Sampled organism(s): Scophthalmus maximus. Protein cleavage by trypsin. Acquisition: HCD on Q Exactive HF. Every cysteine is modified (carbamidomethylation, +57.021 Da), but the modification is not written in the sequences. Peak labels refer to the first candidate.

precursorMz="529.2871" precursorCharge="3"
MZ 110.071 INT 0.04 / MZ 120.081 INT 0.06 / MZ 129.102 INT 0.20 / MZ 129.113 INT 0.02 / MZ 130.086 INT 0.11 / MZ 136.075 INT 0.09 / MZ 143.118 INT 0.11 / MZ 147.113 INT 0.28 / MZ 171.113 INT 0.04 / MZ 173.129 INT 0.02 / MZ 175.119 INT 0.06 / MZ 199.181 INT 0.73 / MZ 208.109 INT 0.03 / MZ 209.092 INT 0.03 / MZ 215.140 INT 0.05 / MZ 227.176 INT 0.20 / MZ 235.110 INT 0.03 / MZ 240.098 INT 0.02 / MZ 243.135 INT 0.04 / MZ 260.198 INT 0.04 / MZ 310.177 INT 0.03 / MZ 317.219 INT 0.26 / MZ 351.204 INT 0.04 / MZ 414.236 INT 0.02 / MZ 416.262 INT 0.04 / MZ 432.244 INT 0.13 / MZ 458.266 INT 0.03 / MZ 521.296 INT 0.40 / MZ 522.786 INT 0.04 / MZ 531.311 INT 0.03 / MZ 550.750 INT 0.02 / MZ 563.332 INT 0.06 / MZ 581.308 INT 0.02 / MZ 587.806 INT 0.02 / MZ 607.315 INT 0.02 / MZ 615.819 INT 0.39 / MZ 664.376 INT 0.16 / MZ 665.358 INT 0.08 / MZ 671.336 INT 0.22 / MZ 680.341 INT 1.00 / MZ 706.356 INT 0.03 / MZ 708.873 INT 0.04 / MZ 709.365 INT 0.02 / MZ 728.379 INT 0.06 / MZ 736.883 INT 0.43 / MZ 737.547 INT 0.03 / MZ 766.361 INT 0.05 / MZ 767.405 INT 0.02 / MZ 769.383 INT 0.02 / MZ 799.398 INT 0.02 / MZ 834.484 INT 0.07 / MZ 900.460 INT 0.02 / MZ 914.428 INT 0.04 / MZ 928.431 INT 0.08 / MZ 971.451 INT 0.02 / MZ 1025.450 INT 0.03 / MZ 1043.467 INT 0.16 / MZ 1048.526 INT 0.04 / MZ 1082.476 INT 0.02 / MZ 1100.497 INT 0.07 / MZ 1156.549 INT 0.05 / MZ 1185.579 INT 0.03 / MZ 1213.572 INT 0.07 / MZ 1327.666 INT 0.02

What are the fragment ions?
mz,ion
147.11,y1
260.20,y2
317.22,y3
432.24,y4
531.31,y5
458.27,y8++
522.79,y9++
615.82,y11++
680.34,y12++
736.88,y13++
227.18,b2
129.10,y1-H2O
130.09,y1-NH3
414.24,y4-H2O
199.18,a2
143.12,internal GI-CO
171.11,internal GI
215.14,internal LE-CO
243.14,internal LE
129.11,R immonium

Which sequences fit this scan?
LLEGEEDRLVN[+0.9840]GIK
Certainty: 0.99

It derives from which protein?
Keratin 8 (LOC118316376, A0A8D2ZVV4), residues 521 to 534; the same sequence is also encoded elsewhere (other genes: 1).

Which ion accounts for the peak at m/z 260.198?
The peak at m/z 260.198 is assigned to y2, which represents the last 2 residues (IK), charge 1+.

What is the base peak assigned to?
The identity of the m/z 680.341 peak is y12++: the last 12 residues (EGEEDRLVNGIK), charge 2+.